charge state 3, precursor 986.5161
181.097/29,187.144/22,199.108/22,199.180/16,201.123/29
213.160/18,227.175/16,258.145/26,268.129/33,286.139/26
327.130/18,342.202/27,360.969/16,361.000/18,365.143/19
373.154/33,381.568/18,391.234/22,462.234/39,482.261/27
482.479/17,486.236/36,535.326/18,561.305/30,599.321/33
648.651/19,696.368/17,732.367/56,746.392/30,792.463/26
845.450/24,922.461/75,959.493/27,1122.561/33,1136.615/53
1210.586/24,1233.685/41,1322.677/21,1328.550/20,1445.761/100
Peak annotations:
  462.23 y3
  561.31 y4
  732.37 y6
  845.45 y7
  959.49 y8
  1122.56 y9
  1322.68 y11
  391.23 b3
  1136.62 b9
  1233.69 b10
  258.15 y2-H2O
  268.13 int PTS-H2O
  286.14 int PTS
  365.14 int SYN
  373.15 int PM(+15.99)Q
  486.24 int PM(+15.99)QL
  599.32 int PM(+15.99)QLL
  746.39 int PM(+15.99)QLLF
Top candidate: YKVPM(+15.99)QLLFPTSLTLSYNIGNVWEK - 90%
Precursor mass error: -4.9 ppm; Backbone bonds with an ion: 10 of 24; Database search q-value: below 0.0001; Species: Chlorobaculum tepidum; Precursor neutral mass: 2956.526 Da; Residues whose order the peaks leave open: Y1-V3, P4-F9, T11-T14, L15-S16, G20-N21, W23-K25

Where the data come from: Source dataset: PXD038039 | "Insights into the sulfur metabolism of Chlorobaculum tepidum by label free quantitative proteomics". The sample material stems from Chlorobaculum tepidum TLS. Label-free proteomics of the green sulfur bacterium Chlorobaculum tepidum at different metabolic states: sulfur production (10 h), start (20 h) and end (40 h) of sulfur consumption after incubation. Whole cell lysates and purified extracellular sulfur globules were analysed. Sample details: material: whole cell lysate; time: 40 hours post incubation. Peptides were produced with trypsin as the protease. Precursors were fragmented using HCD.